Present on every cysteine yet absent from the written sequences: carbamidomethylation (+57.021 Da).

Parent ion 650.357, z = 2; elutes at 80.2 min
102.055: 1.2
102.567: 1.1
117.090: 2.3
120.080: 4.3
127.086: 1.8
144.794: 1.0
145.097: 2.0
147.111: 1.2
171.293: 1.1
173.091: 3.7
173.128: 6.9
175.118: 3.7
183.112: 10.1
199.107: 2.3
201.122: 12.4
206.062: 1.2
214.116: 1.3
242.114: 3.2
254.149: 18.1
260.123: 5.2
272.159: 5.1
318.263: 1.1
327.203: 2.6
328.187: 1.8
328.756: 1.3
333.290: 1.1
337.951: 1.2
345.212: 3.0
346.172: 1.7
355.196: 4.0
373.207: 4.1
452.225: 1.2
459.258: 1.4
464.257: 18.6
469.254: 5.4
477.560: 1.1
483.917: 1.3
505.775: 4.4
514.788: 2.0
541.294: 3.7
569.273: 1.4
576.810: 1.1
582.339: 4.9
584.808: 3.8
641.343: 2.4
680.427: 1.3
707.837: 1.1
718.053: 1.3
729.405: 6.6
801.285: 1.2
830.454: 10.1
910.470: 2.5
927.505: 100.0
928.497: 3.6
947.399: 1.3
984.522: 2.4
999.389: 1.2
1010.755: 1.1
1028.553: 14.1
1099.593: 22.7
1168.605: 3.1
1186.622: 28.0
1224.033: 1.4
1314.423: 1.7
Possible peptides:
* ISATPTFLFFR (0.99)
Share of listed intensity explained: 86%
From protein: Thioredoxin-like protein 1 (TXNL1, O43396)
Species: Homo sapiens
Neutral mass: 1298.699 Da
Order taken from the database: none
Assigned peaks: 175.118 [y1], 469.254 [y3], 582.339 [y4], 729.405 [y5], 830.454 [y6], 927.505 [y7], 464.257 [y7(2+)], 1028.553 [y8], 1099.593 [y9], 1186.622 [y10], 201.122 [b2], 272.159 [b3], 373.207 [b4], 452.225 [y3-NH3], 505.775 [y8-H2O(2+)], 541.294 [y9-H2O(2+)], 1168.605 [y10-H2O], 584.808 [y10-H2O(2+)], 183.112 [b2-H2O], 254.149 [b3-H2O], 355.196 [b4-H2O], 173.128 [a2], 345.212 [a4], 145.097 [int AT-CO], 173.091 [int AT], 199.107 [int TP], 242.114 [int SAT-H2O], 260.123 [int SAT], 346.172 [int PTF], 459.258 [int PTFL], 120.080 [imm F]

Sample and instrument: Derived from Homo sapiens. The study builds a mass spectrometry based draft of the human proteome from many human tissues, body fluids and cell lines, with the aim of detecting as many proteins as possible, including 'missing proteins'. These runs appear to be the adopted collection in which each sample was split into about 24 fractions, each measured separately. Fragmented using HCD.